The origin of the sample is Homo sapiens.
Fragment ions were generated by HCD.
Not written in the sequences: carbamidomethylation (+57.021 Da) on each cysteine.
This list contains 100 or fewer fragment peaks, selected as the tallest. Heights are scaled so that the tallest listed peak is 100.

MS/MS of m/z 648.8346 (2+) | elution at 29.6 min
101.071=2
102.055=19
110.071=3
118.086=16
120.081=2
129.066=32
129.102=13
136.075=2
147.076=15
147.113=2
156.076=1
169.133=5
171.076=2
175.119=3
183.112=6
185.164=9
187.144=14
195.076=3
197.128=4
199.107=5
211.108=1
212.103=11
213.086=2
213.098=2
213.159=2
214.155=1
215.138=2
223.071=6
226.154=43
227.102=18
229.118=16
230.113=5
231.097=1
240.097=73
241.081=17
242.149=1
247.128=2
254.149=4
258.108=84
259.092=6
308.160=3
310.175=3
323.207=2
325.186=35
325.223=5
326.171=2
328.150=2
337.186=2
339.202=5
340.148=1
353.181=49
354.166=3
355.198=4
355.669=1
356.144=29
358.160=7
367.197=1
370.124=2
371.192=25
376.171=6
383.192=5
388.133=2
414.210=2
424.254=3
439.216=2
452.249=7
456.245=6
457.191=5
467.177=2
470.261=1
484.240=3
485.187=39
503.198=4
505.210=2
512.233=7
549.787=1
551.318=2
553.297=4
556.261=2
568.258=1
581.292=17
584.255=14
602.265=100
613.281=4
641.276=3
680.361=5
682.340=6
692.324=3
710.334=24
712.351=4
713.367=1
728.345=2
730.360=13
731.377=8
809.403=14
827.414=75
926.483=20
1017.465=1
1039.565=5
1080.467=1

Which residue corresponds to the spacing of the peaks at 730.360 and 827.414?
A gap of 97.054 fits proline (P), residue mass 97.053.

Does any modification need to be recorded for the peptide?
Modifications to report: none.

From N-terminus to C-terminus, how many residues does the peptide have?
11 residues.

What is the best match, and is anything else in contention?
- EQIVPKPEEEV 99%

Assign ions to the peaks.
- 118.086: y1
- 247.128: y2
- 376.171: y3
- 505.210: y4
- 602.265: y5
- 730.360: y6
- 827.414: y7
- 414.210: y7 2+
- 926.483: y8
- 1039.565: y9
- 258.108: b2
- 371.192: b3
- 470.261: b4
- 229.118: y2-H2O
- 358.160: y3-H2O
- 584.255: y5-H2O
- 712.351: y6-H2O
- 809.403: y7-H2O
- 240.097: b2-H2O
- 241.081: b2-NH3
- 353.181: b3-H2O
- 354.166: b3-NH3
- 452.249: b4-H2O
- 339.202: b6-H2O 2+
- 581.292: b10-H2O 2+
- 102.055: a1
- 230.113: a2
- 169.133: internal VP-CO
- 185.164: internal IV-CO
- 197.128: internal VP
- 199.107: internal PE-CO
- 213.159: internal IV
- 214.155: internal QI-CO
- 226.154: internal PK
- 227.102: internal PE
- 231.097: internal EE-CO
- 242.149: internal QI
- 259.092: internal EE
- 323.207: internal PKP
- 325.223: internal VPK
- 337.186: internal KPE-H2O
- 355.198: internal KPE
- 356.144: internal PEE
- 370.124: internal EEE-H2O
- 388.133: internal EEE
- 484.240: internal KPEE
- 485.187: internal PEEE
- 710.334: internal PKPEEE
- 101.071: immonium Q

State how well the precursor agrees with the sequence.
Using the theoretical m/z of 648.8377, one obtains an error of -4.8 ppm.

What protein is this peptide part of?
Large ribosomal subunit protein uL22 (RPL17, P18621), residues 154 to 164.

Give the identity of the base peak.
At m/z 602.265: y5, corresponding to the last 5 residues (PEEEV), charge 1+.

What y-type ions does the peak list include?
y1, y2, y3, y4, y5, y6, y7, y8 and y9.